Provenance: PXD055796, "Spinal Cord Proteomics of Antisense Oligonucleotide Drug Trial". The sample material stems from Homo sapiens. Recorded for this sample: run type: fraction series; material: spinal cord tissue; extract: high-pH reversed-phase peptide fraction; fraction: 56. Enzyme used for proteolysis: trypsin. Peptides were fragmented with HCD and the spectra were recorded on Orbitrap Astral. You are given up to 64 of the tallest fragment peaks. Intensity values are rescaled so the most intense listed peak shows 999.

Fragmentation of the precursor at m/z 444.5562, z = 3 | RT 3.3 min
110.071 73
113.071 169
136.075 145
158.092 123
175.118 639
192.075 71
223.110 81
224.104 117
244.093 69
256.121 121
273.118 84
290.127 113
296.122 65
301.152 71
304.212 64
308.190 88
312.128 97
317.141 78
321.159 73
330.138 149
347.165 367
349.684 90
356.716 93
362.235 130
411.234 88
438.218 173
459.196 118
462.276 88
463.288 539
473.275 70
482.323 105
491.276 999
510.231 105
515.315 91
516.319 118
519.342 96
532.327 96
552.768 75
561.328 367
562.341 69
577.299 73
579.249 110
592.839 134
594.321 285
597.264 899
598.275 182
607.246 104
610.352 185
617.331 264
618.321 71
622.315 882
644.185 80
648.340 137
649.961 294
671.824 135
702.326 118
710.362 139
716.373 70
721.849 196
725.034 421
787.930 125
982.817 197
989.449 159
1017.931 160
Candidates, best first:
1) [TMTpro]-GEMLSYGDR (99%)
PTMs: a TMTpro tag on the N-terminus
Precursor error: -3.3 ppm
Matched intensity: 47%
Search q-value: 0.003
Protein's organism: Homo sapiens
Observed mass: 1330.647 Da
Order not fixed by the main ion series: G7-D8
Peak annotations: 175.118 is y1 +R, 347.165 is y3 +GD, 510.231 is y4 +Y, 597.264 is y5 +S, 362.235 is b1 +[TMTpro]-G, 491.276 is b2 +E, 622.315 is b3 +M, 158.092 is y1-NH3, 273.118 is y2-NH3, 330.138 is y3-NH3, 579.249 is y5-H2O, 290.127 is y5-H2O^2, 463.288 is a2, 594.321 is a3, 136.075 is imm. Y